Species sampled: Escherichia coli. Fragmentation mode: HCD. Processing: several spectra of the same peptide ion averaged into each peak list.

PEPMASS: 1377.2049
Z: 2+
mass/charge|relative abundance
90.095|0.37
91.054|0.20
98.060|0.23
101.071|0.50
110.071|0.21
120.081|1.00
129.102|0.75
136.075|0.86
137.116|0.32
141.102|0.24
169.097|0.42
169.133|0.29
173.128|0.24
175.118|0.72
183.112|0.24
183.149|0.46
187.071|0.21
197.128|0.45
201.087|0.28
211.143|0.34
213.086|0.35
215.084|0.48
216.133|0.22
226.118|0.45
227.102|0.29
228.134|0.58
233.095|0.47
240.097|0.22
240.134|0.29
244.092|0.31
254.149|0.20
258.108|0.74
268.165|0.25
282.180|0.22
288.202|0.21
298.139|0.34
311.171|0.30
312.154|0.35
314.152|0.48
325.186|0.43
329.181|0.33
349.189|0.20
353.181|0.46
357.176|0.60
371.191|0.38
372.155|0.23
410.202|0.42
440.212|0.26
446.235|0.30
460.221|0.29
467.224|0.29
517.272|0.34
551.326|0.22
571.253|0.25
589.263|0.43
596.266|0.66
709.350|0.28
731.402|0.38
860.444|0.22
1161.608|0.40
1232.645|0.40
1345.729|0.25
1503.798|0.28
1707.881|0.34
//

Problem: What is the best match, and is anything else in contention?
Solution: MTVQELSKEGFSALASTIETLAAAER 99%

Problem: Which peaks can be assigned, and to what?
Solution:
101.07	imm(Q)
120.08	imm(F)
175.12	y1
215.08	b2-H2O
233.10	b2
311.17	int. TVQ-H2O
314.15	b3-H2O
329.18	int. TVQ
353.18	int. QEL-H2O
357.18	int. VQE
371.19	int. QEL
446.24	y4
460.22	b4
517.27	y5
571.25	b5-H2O
589.26	b5
731.40	y7
860.44	y8
1161.61	y11
1232.65	y12
1345.73	y13
1503.80	y15
1707.88	y17

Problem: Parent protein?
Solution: Histidinol dehydrogenase (hisD, P06988), residues 390 to 415.

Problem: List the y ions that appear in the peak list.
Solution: y1, y4, y5, y7, y8, y11, y12, y13, y15 and y17.

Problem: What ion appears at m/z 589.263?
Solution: Identity of m/z 589.263: b5 - the first 5 residues (MTVQE), charge 1+.

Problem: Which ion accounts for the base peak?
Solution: Assignment for m/z 120.081: imm(F), i.e. the immonium ion of phenylalanine.